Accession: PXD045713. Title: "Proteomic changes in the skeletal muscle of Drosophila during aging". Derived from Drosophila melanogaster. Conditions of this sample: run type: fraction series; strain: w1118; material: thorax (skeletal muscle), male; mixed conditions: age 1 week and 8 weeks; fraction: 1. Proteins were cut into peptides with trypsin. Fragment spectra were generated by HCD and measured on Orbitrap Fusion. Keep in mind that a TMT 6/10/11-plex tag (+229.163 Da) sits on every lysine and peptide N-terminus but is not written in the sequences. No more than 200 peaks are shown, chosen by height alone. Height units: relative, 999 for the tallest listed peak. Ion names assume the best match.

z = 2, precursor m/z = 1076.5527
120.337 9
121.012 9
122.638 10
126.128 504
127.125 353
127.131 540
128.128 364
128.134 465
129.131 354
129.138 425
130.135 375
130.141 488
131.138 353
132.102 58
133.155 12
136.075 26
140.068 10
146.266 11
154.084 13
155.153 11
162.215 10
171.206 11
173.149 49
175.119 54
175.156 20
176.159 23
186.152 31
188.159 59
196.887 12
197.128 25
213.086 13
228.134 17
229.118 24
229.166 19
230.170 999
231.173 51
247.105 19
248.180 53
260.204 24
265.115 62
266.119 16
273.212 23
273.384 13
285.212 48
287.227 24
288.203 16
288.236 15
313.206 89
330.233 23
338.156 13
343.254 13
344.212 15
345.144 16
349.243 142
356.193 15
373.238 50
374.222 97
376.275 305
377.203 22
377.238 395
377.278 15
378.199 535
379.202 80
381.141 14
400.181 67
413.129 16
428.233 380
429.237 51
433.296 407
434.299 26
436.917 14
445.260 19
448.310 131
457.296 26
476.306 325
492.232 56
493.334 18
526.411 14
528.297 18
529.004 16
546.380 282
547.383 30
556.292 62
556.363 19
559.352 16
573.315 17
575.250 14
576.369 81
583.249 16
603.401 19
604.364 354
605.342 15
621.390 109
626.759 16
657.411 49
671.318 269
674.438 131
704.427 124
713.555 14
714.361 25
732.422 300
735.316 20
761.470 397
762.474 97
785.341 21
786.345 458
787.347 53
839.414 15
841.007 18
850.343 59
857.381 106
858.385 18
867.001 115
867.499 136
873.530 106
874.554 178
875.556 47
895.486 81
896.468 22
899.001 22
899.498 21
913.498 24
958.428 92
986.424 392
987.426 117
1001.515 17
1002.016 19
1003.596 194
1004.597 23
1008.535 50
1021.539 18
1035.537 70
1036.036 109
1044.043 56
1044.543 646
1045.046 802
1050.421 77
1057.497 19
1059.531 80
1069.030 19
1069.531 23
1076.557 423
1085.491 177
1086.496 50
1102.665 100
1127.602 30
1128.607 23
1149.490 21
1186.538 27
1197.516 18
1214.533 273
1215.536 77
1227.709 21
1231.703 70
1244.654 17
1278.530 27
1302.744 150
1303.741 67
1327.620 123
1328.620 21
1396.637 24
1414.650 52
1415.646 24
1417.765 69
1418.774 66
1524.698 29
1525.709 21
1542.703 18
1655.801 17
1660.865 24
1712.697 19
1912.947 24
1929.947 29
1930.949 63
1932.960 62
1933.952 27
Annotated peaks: y1 +K 376.28 | y2 +G 433.30 | y3 +L 546.38 | y4 +Q 674.44 | y5 +S 761.47 | y6 +I 874.55 | y7 +E 1003.60 | y8 +V 1102.67 | y9 +E 1231.70 | y10 +A 1302.74 | y11 +D 1417.77 | y13 +QD 1660.87 | b1 +M(ox) 377.20 | b2 +D 492.23 | b4 +QD 735.32 | b5 +D 850.34 | b7 +AE 1050.42 | b8 +V 1149.49 | b9 +E 1278.53 | y4-NH3 657.41 | b2-CH4SO 428.23 | b3-CH4SO 556.29 | b4-CH4SO 671.32 | b5-CH4SO 786.35 | b6-CH4SO 857.38 | b7-CH4SO 986.42 | b8-CH4SO 1085.49 | b9-CH4SO 1214.53 | b10-CH4SO 1327.62 | b11-CH4SO 1414.65 | b12-CH4SO 1542.70 | b13-CH4SO 1655.80 | prec-CH4SO^2+ 1044.54 | internal VEIS 429.24 | whole tag 230.17 | reporter 126.13 | reporter 127.13 | reporter 127.13 | reporter 128.13 | reporter 128.13 | reporter 129.13 | reporter 129.14 | reporter 130.14 | reporter 130.14 | reporter 131.14 | whole tag isotope 231.17 | y1 isotope 377.28 | y2 isotope 434.30 | y3 isotope 547.38 | y5 isotope 762.47 | b5-CH4SO isotope 787.35 | b6-CH4SO isotope 858.39 | y6 isotope 875.56 | b7-CH4SO isotope 987.43 | y7 isotope 1004.60 | prec-CH4SO^2+ isotope 1045.05 | b8-CH4SO isotope 1086.50 | b9-CH4SO isotope 1215.54 | y10 isotope 1303.74 | b10-CH4SO isotope 1328.62 | b11-CH4SO isotope 1415.65 | y11 isotope 1418.77
Plausible peptides: {"M(ox)DQDDAEVEISQLGK": 0.90}
Mods: oxidation on M1 | Elemental formula: C84[13C]8H152N20[15N]2O34S | Monoisotopic mass: 2151.0771 Da | Error: +6.4 ppm | Share of listed intensity explained: 67% | Bond coverage: 13 of 14 | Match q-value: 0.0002 | Source protein: cAMP-dependent protein kinase type II regulatory subunit (Pka-R2, P81900) | Location: 291-305 | Protein's organism: Drosophila melanogaster | Neutral mass: 2151.091 Da | Stretches of unproven order: Q3-D4